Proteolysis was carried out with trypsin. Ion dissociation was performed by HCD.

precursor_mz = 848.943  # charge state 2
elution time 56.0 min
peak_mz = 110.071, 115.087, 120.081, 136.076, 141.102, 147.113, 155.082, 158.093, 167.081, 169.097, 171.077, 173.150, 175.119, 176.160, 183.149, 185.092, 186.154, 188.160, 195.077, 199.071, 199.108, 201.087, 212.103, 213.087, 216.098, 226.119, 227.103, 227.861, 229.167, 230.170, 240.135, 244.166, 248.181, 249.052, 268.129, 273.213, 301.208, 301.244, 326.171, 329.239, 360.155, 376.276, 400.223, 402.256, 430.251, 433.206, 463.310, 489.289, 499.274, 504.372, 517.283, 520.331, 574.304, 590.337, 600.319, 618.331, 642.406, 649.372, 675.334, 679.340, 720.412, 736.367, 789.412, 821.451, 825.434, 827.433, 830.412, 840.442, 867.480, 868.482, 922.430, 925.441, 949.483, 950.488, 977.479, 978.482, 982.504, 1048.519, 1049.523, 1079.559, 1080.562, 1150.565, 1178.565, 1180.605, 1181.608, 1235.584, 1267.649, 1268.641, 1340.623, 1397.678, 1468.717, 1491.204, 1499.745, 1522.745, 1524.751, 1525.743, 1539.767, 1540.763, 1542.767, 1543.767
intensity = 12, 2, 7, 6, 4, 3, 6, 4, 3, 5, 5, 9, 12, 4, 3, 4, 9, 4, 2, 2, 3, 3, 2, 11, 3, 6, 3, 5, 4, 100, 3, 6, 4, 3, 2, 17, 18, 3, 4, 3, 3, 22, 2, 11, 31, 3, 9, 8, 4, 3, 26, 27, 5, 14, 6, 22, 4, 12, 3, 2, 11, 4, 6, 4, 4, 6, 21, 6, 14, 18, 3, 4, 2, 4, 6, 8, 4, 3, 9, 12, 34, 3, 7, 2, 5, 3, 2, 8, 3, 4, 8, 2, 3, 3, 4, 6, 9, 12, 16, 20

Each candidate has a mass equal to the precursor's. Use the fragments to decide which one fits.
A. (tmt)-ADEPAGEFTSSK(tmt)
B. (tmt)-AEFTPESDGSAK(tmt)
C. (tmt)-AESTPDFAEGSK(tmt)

Selected: C, (tmt)-AESTPDFAEGSK(tmt). In terms of matched b and y ions, the counts are 3 for A, 4 for B and 17 for C.

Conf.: almost certain, 99%
Fragment annotation:
230.17 intact tag
430.25 b2
520.33 y3
517.28 b3
376.28 y1
618.33 b4
830.41 b6
301.21 b1
273.21 a1
867.48 y6
590.34 a4
649.37 y4
1079.56 y8
720.41 y5
402.26 a2
463.31 y2
489.29 a3
120.08 immonium F
600.32 b4-H2O
977.48 b7
499.27 b3-H2O
982.50 y7
1048.52 b8
360.16 int PDF
1267.65 y10
1180.61 y9
949.48 a7